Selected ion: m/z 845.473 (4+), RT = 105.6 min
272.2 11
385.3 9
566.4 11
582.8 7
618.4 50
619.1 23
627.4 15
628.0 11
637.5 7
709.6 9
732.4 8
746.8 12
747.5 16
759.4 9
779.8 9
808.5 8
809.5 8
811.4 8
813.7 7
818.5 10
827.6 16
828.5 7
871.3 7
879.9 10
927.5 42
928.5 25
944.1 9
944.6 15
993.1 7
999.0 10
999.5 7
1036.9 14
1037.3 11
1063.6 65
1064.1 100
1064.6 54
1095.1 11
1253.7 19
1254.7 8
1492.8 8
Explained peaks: y2 at 272.2 | y3 at 385.3 | b3-NH3 or b10++ at 627.4 | b4 at 759.4 | b6 at 927.5 | b6 iso1 at 928.5 | y18++ at 944.1 | y21++ at 1064.1 | b10 at 1253.7 | b10 iso1 at 1254.7 | b13 at 1492.8
Peptide candidates:
* [+304.2071]-QNPDPAPGTAPAAPPIVDAQVNLASLLAIPR (possible, 60%)

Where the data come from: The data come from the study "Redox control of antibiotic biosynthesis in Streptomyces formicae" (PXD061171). Derived from Streptomyces formicae. The study examines how the formicamycin biosynthetic gene cluster in Streptomyces formicae is regulated by its pathway-specific regulators, including the redox-sensitive MarR-family repressor ForJ. Whole-cell proteomics compared wild type with a forJ deletion mutant grown on solid medium, using TMT16plex multiplexing with high-pH reversed-phase fractionation. Experimental condition: material: whole-cell biomass; medium: SFM agar; time: 5 days growth. The enzyme used for digestion was trypsin. Tandem mass spectra were obtained on Orbitrap Eclipse by means of CID fragmentation. Fragment tolerance: 0.5 m/z.